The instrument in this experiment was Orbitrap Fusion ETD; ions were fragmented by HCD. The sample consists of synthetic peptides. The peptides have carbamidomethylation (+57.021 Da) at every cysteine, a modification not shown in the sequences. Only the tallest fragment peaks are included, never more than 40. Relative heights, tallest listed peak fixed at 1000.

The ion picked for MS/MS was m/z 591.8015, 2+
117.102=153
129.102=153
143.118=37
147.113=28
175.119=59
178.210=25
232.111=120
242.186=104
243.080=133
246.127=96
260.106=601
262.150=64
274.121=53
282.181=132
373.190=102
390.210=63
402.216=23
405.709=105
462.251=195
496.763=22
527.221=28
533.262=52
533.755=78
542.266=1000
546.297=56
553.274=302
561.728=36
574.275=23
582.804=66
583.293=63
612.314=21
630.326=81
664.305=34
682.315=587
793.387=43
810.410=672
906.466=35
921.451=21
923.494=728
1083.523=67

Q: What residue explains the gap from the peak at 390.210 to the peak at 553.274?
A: Gap 163.064: tyrosine (Y), residue mass 163.063.

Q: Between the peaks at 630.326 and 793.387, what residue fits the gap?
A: Peak-to-peak difference 163.061; matches tyrosine (Y), residue mass 163.063.

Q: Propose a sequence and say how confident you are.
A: VCLKEYQSR
Posterior probability: 99%
Other contenders: none found

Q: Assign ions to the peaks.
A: {"542.266": "y8^2+", "923.494": "y7", "810.410": "y6", "260.106": "b2", "682.315": "y5", "553.274": "y4", "462.251": "y7^2+", "232.111": "a2", "405.709": "y6^2+", "242.186": "LK internal", "373.190": "b3", "246.127": "CL-CO internal", "630.326": "b5", "533.755": "y8-NH3^2+", "1083.523": "y8", "262.150": "y2", "583.293": "precursor-NH3^2+", "390.210": "y3", "175.119": "y1", "274.121": "CL internal", "533.262": "y8-H2O^2+", "793.387": "b6", "906.466": "y7-NH3", "664.305": "y5-H2O", "402.216": "CLK internal", "612.314": "b5-H2O", "921.451": "b7"}

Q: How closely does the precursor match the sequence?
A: The calculated m/z is 591.8004, so the error is +1.8 ppm.

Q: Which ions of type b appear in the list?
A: b2, b3, b5, b6 and b7.